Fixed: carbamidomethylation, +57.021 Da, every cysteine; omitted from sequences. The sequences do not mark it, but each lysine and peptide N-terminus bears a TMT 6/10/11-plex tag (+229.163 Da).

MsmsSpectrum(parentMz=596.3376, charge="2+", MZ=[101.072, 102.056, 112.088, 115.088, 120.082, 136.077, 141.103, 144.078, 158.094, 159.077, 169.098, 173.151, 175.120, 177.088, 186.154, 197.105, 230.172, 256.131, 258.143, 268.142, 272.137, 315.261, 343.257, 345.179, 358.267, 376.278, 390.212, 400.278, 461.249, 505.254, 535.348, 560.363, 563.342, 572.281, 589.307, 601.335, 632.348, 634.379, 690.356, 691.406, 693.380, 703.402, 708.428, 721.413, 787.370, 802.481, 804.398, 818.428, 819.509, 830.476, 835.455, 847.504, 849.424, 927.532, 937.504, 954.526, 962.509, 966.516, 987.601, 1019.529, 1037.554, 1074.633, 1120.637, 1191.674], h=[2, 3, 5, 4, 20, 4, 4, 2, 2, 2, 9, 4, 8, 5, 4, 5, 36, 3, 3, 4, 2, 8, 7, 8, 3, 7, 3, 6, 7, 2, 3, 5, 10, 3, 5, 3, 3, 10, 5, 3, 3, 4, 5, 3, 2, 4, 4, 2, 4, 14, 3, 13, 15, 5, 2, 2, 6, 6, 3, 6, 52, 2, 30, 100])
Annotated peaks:
m/z 177.09: y2+
m/z 345.18: y4+
m/z 849.42: y9+
m/z 343.26: b1+
m/z 400.28: b2+
m/z 563.34: b3+
m/z 634.38: b4+
m/z 691.41: b5+
m/z 847.50: b6+
m/z 159.08: y2-H2O+
m/z 830.48: b6-NH3+
m/z 927.53: b7-NH3+
m/z 315.26: a1+
m/z 535.35: a3+
m/z 819.51: a6+
m/z 1191.67: prec+
m/z 256.13: internal PAS
m/z 112.09: imm. R-NH3
m/z 136.08: imm. Y
m/z 230.17: cleaved tag
Top candidate: LGYAGRPASA - almost certain
Modified residues: only the fixed ones
Molecular formula: C50[13C]4H87N14[15N]O15
Theoretical neutral mass: 1190.6611 Da
Error: -0.3 ppm
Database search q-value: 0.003
From protein: 2-oxoglutarate dehydrogenase E1 component (odhA, Q59106)
Location: 909-918
Protein's organism: Cupriavidus necator
Precursor neutral mass: 1190.661 Da

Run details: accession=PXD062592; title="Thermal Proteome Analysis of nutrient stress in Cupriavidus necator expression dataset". Species of origin: Cupriavidus necator H16. The study examines how Cupriavidus necator H16 responds to nitrogen limitation, which induces PHA bioplastic production. Cells were grown 48 h in minimal gluconate medium with full or limited ammonium. They were compared by expression proteomics and by TMT-labelled thermal proteome profiling of intact cells across a heat gradient. Sample conditions: strain: H16; material: cells. The digestion used trypsin. What were the spectra measured on? Q Exactive. Multiply charged fragments may be listed at their singly charged m/z, since the data were charge-deconvoluted.